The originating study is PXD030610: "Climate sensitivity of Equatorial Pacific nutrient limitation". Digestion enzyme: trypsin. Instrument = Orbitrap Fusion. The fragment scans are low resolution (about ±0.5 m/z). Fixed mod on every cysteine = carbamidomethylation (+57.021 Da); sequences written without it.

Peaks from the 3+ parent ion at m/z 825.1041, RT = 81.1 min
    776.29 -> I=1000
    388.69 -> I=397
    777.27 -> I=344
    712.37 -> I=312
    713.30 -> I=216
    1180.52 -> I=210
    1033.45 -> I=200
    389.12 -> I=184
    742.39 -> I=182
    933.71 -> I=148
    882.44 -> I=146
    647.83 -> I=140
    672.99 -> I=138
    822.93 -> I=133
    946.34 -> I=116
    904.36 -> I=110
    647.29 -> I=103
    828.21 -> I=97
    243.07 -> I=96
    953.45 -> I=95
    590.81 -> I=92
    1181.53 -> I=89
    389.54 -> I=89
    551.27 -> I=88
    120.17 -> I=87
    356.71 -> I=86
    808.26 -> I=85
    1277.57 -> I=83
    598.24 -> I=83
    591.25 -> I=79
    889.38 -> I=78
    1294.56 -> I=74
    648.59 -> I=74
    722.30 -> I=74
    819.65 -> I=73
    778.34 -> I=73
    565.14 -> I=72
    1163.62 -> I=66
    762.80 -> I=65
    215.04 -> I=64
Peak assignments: 551.27: y5, 776.29: y8 +PGA, 388.69: y8(2+), 889.38: y9 +L, 946.34: y10 +G, 1033.45: y11 +S, 1180.52: y12 +F, 243.07: b2 +EL, 598.24: b6, 882.44: b9 +IGN, 953.45: b10 +A, 712.37: b15-H2O(2+), 215.04: a2, 590.81: b13(2+) or y12(2+), 647.29: y13(2+) or b14(2+), 120.17: F immonium, 777.27: y8 isotope, 1181.53: y12 isotope
Proposed sequence: ELIGQGIGNAVAGLFSGLPGAGATM[Oxidation]R
Estimated confidence: very likely, 90%
PTMs: oxidation on M25
Explained intensity: 61%
Backbone bonds with an ion: 10 of 25
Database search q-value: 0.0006
Measured neutral mass: 2472.290 Da
Stretches of unproven order: E1-L2, I3-G6, I7-N9, V11-L14, P19-A21, G22-R26